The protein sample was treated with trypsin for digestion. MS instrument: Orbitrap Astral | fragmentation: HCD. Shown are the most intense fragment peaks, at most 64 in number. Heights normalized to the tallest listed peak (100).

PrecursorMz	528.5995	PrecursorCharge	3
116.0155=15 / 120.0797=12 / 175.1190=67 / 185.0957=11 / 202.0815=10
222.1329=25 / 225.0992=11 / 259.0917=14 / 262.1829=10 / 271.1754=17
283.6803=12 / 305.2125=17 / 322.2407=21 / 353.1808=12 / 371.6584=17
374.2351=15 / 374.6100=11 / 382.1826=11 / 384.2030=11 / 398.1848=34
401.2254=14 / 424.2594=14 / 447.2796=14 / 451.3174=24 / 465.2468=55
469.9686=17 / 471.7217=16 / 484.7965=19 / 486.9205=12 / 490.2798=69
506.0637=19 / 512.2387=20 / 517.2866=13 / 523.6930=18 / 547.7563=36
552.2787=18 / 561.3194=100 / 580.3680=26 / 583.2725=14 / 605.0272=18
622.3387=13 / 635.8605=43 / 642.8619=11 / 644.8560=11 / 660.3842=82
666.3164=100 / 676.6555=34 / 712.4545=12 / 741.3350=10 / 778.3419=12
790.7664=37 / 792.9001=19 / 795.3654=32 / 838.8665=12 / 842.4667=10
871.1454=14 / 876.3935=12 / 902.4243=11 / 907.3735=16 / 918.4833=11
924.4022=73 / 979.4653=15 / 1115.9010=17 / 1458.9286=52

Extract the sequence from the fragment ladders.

Precursor at m/z 528.5995 and 3+, hence neutral mass 1582.777 Da.

y series, read from the C-terminus, starting from water plus a proton (19.018):
y1 175.1190: +156.1012 = R
y ion 490.2798: +315.1608 = a stretch of undetermined residues
y ion 561.3194: +71.0396 = A
y ion 660.3842: +99.0648 = V
y ion 918.4833: +258.0991 = possibly E + E
Between the last y ion and the whole peptide (MH+): 665.30 = a stretch of undetermined residues

The b ladder begins at 1.007 (a proton) and is read from the N-terminus:
b1 465.2468: +464.2395 = C(+57.02) with the terminal +304.21
b2 552.2787: +87.0319 = S
b3 666.3164: +114.0377 = N
b4 795.3654: +129.0490 = E
b5 924.4022: +129.0368 = E

Result: [+304.2071]-C[+57.0215]SNEEVA<gap 315.1608>R, incomplete where a mass is shown.

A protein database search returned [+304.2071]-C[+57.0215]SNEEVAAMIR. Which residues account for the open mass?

315.1608: AMI, 315.162 by calculation
The peptide's calculated mass is 1582.777 Da.

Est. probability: 0.99
Matched peaks: {"666.3164": "b3", "561.3194": "y5", "660.3842": "y6", "924.4022": "b5", "490.2798": "y4", "175.1190": "y1", "465.2468": "b1", "795.3654": "b4", "552.2787": "b2", "305.2125": "cleaved tag", "271.1754": "y2-NH3", "907.3735": "b5-NH3", "259.0917": "int EE", "778.3419": "b4-NH3", "918.4833": "y8", "202.0815": "int SN"}